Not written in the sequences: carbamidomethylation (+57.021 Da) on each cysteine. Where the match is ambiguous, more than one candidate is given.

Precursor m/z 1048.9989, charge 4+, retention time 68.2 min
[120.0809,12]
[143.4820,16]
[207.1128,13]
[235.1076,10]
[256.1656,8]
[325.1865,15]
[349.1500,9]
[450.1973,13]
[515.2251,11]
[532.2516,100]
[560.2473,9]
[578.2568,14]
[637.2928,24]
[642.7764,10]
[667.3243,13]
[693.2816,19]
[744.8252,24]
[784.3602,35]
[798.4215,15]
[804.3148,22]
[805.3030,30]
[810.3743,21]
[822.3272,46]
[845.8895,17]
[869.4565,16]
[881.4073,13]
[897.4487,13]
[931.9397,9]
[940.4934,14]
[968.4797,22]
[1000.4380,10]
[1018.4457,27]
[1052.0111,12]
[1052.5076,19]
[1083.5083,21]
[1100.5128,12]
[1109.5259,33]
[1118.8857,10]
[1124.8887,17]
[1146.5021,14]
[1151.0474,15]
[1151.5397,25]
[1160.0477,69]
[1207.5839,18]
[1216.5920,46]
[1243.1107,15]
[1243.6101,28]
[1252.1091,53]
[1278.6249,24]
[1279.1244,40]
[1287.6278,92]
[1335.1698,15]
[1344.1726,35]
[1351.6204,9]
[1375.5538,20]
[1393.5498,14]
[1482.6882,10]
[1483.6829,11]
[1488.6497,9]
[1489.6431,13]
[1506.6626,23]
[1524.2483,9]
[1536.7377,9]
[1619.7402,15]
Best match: SFNTQDEPVQCSLIAALTDIQIEHGDQVDALFSW[+15.9949]NSK
Match confidence: fair
Runners-up: none found
Observed mass: 4191.966 Da
Peak identities: 637.2928: y5, 784.3602: y6, 897.4487: y7, 968.4797: y8, 1083.5083: y9, 1482.6882: y13, 810.3743: y14^2, 1052.0111: y18^2, 1109.5259: y19^2, 1160.0477: y20^2, 1216.5920: y21^2, 1252.1091: y22^2, 1287.6278: y23^2, 1344.1726: y24^2, 1524.2483: y27^2, 235.1076: b2, 349.1500: b3, 450.1973: b4, 578.2568: b5, 693.2816: b6, 822.3272: b7, 1018.4457: b9, 1146.5021: b10, 1506.6626: b13, 1619.7402: b14, 532.2516: y4-18, 1100.5128: y19-18^2, 1151.0474: y20-18^2, 1151.5397: y20-17^2, 1207.5839: y21-18^2, 1243.1107: y22-18^2, 1243.6101: y22-17^2, 1278.6249: y23-18^2, 1279.1244: y23-17^2, 1335.1698: y24-18^2, 560.2473: b5-18, 804.3148: b7-18, 805.3030: b7-17, 1000.4380: b9-18, 1375.5538: b12-18, 1488.6497: b13-18, 1489.6431: b13-17, 207.1128: a2, 256.1656: internal IAA, 325.1865: internal PVQ, 120.0809: imm(F), 1052.5076: y18^2 isotope, 1483.6829: y13 isotope

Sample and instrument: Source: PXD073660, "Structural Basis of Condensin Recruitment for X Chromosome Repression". Sample source (organism): Caenorhabditis elegans. Proteins were subjected to digestion with trypsin. MS/MS acquired on Orbitrap Ascend.